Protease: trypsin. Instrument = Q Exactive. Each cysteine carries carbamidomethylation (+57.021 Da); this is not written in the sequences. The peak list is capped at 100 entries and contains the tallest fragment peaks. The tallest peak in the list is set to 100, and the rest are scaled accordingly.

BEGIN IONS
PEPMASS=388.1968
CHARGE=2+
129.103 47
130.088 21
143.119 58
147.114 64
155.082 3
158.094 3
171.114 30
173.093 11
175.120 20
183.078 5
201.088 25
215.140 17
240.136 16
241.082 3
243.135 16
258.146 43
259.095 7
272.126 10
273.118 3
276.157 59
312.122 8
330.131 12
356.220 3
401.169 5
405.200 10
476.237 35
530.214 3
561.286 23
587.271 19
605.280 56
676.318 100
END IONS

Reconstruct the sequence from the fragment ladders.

Precursor m/z = 388.1968, charge = 2+, neutral mass = 774.379 Da.

The y series goes from the C-terminus, and its starting value is water plus a proton (19.018):
y1 147.114: +128.096 = K
y2 276.157: +129.043 = E
y3 405.200: +129.043 = E
y4 476.237: +71.037 = A
y5 605.280: +129.043 = E
y6 676.318: +71.038 = A
Interval from the last y ion to the full peptide (MH+): 99.07 = V

Answer: the peptide is VAEAEEK, with calculated mass 774.376 Da.

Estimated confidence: very strong
Interpreted peaks: y1-H2O = 129.103; y1-NH3 = 130.088; a2 = 143.119; y1 = 147.114; b2 = 171.114; int. AE-CO = 173.093; int. AE-H2O = 183.078; int. AE = 201.088; int. EE-H2O = 241.082; y2-H2O = 258.146; int. EE = 259.095; int. AEA = 272.126; y2 = 276.157; int. EAE-H2O = 312.122; int. EAE = 330.131; int. AEAE = 401.169; y3 = 405.200; y4 = 476.237; y5-H2O = 587.271; y5 = 605.280; y6 = 676.318